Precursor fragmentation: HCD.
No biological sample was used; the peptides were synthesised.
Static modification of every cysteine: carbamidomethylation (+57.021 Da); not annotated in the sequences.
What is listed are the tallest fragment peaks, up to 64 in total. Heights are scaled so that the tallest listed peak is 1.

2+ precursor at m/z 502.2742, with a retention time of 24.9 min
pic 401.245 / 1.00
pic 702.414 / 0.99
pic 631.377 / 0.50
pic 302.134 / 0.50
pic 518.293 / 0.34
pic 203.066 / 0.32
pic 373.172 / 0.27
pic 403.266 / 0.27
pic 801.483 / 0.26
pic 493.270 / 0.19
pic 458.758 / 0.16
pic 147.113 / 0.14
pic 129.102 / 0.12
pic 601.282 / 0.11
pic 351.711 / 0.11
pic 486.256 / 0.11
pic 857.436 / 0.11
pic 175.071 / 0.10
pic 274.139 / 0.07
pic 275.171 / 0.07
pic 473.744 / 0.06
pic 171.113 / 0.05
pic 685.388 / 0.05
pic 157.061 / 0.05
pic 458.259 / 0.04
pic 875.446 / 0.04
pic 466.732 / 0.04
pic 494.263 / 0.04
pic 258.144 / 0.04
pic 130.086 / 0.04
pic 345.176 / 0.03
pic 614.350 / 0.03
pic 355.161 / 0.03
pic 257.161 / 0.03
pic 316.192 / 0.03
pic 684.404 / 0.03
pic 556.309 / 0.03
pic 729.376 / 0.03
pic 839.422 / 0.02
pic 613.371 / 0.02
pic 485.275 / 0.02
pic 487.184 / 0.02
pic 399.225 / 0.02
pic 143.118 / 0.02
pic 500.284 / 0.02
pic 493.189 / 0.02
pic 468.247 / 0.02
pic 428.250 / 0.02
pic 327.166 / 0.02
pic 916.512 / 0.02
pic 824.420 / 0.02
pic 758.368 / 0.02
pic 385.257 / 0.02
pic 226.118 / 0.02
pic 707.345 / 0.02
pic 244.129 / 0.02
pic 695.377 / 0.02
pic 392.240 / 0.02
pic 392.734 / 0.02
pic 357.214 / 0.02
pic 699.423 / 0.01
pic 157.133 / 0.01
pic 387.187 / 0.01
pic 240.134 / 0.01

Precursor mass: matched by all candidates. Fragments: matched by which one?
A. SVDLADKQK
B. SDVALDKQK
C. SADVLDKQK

Result: B, SDVALDKQK. Matched b and y ions by option: 13 for A, 19 for B and 13 for C.

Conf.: 0.99
Labelled peaks:
147.11	y(1)
275.17	y(2)
403.27	y(3)
518.29	y(4)
631.38	y(5)
316.19	y(5)++
702.41	y(6)
351.71	y(6)++
801.48	y(7)
401.25	y(7)++
916.51	y(8)
458.76	y(8)++
203.07	b(2)
302.13	b(3)
373.17	b(4)
486.26	b(5)
601.28	b(6)
729.38	b(7)
857.44	b(8)
129.10	y(1)-H2O
130.09	y(1)-NH3
257.16	y(2)-H2O
258.14	y(2)-NH3
385.26	y(3)-H2O
500.28	y(4)-H2O
613.37	y(5)-H2O
614.35	y(5)-NH3
684.40	y(6)-H2O
685.39	y(6)-NH3
392.24	y(7)-H2O++
392.73	y(7)-NH3++
355.16	b(4)-H2O
468.25	b(5)-H2O
839.42	b(8)-H2O
175.07	a(2)
274.14	a(3)
345.18	a(4)
458.26	a(5)
493.27	prec-H2O++
143.12	int VA-CO
171.11	int VA
244.13	int DK
357.21	int LDK
399.23	int DVAL
428.25	int ALDK
485.28	int LDKQ